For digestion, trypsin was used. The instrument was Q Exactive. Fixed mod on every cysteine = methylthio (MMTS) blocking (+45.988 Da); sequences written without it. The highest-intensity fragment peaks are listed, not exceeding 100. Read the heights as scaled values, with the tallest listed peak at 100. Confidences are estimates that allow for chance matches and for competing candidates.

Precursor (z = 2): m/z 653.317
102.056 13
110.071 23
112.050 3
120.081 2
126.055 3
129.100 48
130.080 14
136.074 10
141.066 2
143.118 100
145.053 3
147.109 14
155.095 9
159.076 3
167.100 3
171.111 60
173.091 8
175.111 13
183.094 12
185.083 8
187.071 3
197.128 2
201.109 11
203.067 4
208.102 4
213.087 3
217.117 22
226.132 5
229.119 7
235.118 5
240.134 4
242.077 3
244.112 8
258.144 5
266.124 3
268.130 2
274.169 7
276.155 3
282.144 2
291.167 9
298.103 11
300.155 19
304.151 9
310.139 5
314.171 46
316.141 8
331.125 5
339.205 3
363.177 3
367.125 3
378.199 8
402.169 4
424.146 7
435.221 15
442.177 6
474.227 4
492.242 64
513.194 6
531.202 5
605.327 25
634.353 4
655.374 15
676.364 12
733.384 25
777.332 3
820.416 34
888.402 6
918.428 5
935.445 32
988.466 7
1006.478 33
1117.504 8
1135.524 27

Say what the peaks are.
Imm-E 102.056
a2 143.118
internal AD-CO 159.076
b2 171.111
internal AD 187.071
internal DS 203.067
y2-NH3 217.117
internal VE 229.119
b3-H2O 282.144
y3 291.167
b3 300.155
internal ADSG 331.125
y4 378.199
y5 435.221
y6-H2O 474.227
y6 492.242
y7 605.327
y8 676.364
y9 733.384
y10 820.416
y11 935.445
y12-H2O 988.466
y12 1006.478
y13-H2O 1117.504
y13 1135.524

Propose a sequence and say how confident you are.
AVEADSGAIGGSGSK
Estimated probability: 99%
Alternatives: none

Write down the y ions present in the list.
y3, y4, y5, y6, y7, y8, y9, y10, y11, y12 and y13.

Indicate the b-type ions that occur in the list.
b2 and b3.